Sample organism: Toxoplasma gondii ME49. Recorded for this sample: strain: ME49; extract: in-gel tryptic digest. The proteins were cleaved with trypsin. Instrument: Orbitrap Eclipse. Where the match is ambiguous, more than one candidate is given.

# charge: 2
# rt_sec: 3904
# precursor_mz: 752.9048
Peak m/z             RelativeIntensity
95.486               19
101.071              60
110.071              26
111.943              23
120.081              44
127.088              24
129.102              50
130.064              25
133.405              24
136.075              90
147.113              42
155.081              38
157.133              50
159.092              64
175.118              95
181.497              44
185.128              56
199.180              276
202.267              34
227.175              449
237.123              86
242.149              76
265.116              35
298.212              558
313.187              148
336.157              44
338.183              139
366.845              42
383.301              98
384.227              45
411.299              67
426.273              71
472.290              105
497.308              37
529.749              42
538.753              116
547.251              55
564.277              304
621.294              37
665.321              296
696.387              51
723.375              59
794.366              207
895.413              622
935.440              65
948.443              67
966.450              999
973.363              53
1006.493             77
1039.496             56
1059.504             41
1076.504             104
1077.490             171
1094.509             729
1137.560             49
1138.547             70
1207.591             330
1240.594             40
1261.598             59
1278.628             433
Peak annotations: 175.118: y1 +R, 338.183: y2 +Y, 564.277: y4 +PE, 665.321: y5 +T, 794.366: y6 +E, 895.413: y7 +T, 966.450: y8 +A, 1094.509: y9 +Q, 1207.591: y10 +L, 1278.628: y11 +A, 227.175: b2 +LL, 298.212: b3 +A, 411.299: b4 +L, 547.251: y4-NH3, 948.443: y8-H2O, 1076.504: y9-H2O, 1077.490: y9-NH3, 538.753: y9-H2O²⁺, 1261.598: y11-NH3, 199.180: a2, 383.301: a4, 157.133: int LA-CO, 185.128: int LA, 242.149: int LQ, 313.187: int ALQ, 426.273: int LALQ, 101.071: imm(Q), 136.075: imm(Y)
Candidate sequences:
1) LLALQATETPEYR | confident
Modifications: none
Theoretical neutral mass: 1503.7933 Da
Bonds covered: 10 of 12
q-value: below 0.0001
Organism: Toxoplasma gondii
Precursor neutral mass: 1503.795 Da